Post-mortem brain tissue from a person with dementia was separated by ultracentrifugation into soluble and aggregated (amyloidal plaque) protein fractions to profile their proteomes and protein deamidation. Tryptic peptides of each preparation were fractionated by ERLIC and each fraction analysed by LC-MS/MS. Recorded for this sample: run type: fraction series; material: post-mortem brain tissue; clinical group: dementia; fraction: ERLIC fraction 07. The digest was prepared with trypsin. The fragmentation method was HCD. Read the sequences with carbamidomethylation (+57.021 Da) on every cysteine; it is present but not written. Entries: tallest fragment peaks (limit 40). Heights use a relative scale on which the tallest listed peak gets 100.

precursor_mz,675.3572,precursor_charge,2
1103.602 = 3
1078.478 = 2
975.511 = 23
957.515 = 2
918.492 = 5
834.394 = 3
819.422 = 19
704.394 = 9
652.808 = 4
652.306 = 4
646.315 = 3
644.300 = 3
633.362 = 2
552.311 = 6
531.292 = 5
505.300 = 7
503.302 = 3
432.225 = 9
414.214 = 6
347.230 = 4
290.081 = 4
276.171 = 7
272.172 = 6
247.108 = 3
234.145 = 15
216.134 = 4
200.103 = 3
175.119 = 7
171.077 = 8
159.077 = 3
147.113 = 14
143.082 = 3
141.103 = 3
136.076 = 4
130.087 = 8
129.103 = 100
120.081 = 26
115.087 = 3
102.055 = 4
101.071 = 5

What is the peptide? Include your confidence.
[+42.0106]-GFKGVDAQGTLSK 0.99

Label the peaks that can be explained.
* 101.071 = imm. Q
* 120.081 = imm. F
* 129.103 = y1-H2O
* 130.087 = y1-NH3
* 147.113 = y1
* 159.077 = GT internal
* 200.103 = AQ internal
* 216.134 = y2-H2O
* 234.145 = y2
* 247.108 = b2
* 276.171 = FK internal
* 347.230 = y3
* 414.214 = b4-H2O
* 432.225 = b4
* 503.302 = a5
* 505.300 = y5
* 531.292 = b5
* 552.311 = y11 2+
* 633.362 = y6
* 646.315 = b6
* 704.394 = y7
* 819.422 = y8
* 918.492 = y9
* 975.511 = y10
* 1103.602 = y11

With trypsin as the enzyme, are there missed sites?
1 found, after K3.